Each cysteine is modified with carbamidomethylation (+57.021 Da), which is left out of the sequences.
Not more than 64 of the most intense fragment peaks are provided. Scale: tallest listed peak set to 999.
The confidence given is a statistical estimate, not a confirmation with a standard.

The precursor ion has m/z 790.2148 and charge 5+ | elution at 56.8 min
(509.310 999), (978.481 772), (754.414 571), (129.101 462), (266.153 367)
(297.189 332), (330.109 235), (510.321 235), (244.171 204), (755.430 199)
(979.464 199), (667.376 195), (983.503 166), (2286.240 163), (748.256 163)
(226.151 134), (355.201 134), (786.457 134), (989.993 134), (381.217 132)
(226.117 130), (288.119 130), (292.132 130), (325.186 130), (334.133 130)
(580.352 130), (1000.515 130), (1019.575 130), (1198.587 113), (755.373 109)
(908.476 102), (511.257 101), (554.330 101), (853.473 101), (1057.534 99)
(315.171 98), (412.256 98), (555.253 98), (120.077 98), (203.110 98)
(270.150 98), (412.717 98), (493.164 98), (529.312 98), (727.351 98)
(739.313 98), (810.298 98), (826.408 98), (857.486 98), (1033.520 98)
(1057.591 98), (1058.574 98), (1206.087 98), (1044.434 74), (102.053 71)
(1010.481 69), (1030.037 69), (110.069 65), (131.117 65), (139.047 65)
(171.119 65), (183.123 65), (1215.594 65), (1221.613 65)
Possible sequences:
* KTPAGVPEKPKDVPKPISTDEAMDSLSAGFVSSAPPAPK | weak
Measured neutral mass: 3946.038 Da
Fragment ions: 129.101 (y1-18); 325.186 (y7-18^2); 355.201 (internal-PEK); 381.217 (b4-17); 412.256 (y4); 509.310 (y5); 554.330 (b6); 580.352 (y6); 667.376 (y7); 754.414 (y8); 853.473 (y9); 2286.240 (b22)

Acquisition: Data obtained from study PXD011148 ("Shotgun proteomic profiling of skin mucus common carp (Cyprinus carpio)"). Material from Cyprinus carpio was analysed. Experimental condition: material: skin mucus; treatment: non-exposed control; group: non-exposed control. Digestion of the proteins employed trypsin. Note that the instrument was TripleTOF 5600.